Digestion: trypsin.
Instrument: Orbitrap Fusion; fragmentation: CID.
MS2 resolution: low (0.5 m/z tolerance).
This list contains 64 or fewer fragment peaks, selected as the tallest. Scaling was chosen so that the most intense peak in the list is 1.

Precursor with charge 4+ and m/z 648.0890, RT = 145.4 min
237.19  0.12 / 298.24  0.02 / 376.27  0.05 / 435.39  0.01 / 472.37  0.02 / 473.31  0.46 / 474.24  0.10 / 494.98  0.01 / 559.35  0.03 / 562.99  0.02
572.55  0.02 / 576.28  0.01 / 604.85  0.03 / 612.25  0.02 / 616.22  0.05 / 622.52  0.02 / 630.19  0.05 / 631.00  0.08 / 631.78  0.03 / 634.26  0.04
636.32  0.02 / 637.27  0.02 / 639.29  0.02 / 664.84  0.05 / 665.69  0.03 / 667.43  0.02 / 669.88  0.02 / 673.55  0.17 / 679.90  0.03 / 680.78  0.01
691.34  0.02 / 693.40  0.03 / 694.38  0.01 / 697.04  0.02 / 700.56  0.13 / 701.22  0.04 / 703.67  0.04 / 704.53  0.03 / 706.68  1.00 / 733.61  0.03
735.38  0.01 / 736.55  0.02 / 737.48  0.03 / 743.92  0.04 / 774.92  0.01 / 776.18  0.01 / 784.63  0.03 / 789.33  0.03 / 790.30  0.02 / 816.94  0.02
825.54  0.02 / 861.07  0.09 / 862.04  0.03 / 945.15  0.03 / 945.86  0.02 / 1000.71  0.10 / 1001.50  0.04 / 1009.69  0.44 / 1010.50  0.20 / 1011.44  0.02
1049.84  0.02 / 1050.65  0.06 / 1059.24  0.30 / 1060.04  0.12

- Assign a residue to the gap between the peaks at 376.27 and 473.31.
  Between the peaks lies a gap of 97.04, matching proline (P), for which the residue mass is 97.05.

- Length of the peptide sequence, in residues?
  It contains 22 residues.

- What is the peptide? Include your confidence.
  LNDGHFMPVLGFGTYAPAEVPK[TMT6plex]
Assignment confidence: 0.99

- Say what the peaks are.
  237.19	y2^2+
376.27	y1
473.31	y2
474.24	y2 M+1
562.99	b10^2+
664.84	b12^2+
693.40	b13^2+
733.61	y12^2+
861.07	b16^2+
1000.71	b19-H2O^2+
1009.69	b19^2+
1059.24	b20^2+

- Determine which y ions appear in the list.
  y1, y2 and y12.

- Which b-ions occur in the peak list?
  b10, b12, b13, b16, b19 and b20.